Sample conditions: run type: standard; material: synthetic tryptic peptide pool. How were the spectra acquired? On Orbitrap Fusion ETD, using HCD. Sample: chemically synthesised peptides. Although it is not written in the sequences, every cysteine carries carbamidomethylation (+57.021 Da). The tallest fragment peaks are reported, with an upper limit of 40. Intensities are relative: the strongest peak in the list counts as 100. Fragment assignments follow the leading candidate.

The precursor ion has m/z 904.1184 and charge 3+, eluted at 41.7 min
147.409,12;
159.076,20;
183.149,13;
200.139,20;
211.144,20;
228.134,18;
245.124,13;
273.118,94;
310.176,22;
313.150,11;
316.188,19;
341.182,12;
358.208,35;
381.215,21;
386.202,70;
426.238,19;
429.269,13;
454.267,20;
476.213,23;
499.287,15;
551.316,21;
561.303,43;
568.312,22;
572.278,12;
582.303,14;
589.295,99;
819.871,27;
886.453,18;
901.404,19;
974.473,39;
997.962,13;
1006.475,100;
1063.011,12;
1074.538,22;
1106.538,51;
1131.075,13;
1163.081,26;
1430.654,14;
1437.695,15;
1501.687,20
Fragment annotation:
m/z 310.176: y2 +YK
m/z 381.215: y3 +A
m/z 551.316: y5 +GL
m/z 1430.654: y13
m/z 1501.687: y14 +A
m/z 819.871: y15 2+ +H
m/z 901.404: y16 2+ +Y
m/z 1006.475: y18 2+ +PI
m/z 1063.011: y19 2+ +I
m/z 1106.538: y20 2+ +S
m/z 1163.081: y21 2+ +I
m/z 159.076: b2 +SA
m/z 273.118: b3 +N
m/z 386.202: b4 +L
m/z 499.287: b5 +I
m/z 1437.695: y14-CH4SO
m/z 974.473: y18-CH4SO 2+
m/z 997.962: y18-NH3 2+
m/z 1074.538: y20-CH4SO 2+
m/z 1131.075: y21-CH4SO 2+
m/z 568.312: b6-H2O
m/z 245.124: a3
m/z 358.208: a4
m/z 183.149: internal IP-CO
m/z 200.139: internal NL-CO
m/z 211.144: internal IP
m/z 228.134: internal NL
m/z 582.303: internal PIYHA
Shortlist:
1) SANLISIPIYHATESSEM(+15.99)AQGLAYK, 99%
Modifications: oxidation on M18
Calculated mass: 2709.3320 Da
Precursor error: +0.5 ppm
Matched intensity: 72%
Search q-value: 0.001
Measured neutral mass: 2709.333 Da